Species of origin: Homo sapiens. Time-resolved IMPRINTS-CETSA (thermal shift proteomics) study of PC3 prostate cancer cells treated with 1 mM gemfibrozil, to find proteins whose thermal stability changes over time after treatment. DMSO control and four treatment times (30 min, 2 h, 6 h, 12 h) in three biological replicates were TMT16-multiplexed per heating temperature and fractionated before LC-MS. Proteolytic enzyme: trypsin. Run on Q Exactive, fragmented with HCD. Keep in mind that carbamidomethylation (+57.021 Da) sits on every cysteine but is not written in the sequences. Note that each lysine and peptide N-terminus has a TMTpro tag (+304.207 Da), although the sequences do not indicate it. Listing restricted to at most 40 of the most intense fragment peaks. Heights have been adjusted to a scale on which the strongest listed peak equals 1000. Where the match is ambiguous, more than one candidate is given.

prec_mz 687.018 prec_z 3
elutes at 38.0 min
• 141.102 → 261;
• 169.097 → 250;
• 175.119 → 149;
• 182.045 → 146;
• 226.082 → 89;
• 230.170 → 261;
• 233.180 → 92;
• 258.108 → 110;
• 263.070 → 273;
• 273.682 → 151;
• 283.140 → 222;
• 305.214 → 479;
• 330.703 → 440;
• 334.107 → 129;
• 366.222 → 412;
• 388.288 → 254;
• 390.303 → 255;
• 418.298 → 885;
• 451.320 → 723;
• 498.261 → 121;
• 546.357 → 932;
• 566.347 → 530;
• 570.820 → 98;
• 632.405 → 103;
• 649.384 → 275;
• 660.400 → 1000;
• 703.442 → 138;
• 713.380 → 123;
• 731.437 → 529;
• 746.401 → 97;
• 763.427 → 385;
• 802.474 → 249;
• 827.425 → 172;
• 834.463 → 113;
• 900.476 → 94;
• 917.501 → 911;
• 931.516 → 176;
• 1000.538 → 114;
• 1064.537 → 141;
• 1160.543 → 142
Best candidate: LQNAADM[Oxidation]PANM[Oxidation]DK (near certain, 99%)
Modifications: oxidation on M7 and oxidation on M11
Bonds covered: 11 of 12
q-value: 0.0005
From protein: Cytosolic purine 5'-nucleotidase (NT5C2, P49902)
Position in protein: 9-21
Species: Homo sapiens
Residues the ladder does not order: P8-A9
Interpreted peaks: 141.102 internal-PA-CO, 169.097 internal-PA, 258.108 internal-AAD, 263.070 internal-DM[Oxidation], 283.140 internal-PAN, 305.214 intact tag, 334.107 internal-ADM[Oxidation], 390.303 a1, 418.298 b1, 451.320 y1, 498.261 y6²⁺, 546.357 b2, 566.347 y2, 632.405 a3, 649.384 y3-CH4SO, 660.400 b3, 703.442 a4, 713.380 y3, 731.437 b4, 763.427 y4-CH4SO, 802.474 b5, 827.425 y4, 834.463 y5-CH4SO, 900.476 b6-NH3, 917.501 b6, 931.516 y6-CH4SO, 1000.538 b7-CH4SO, 1064.537 b7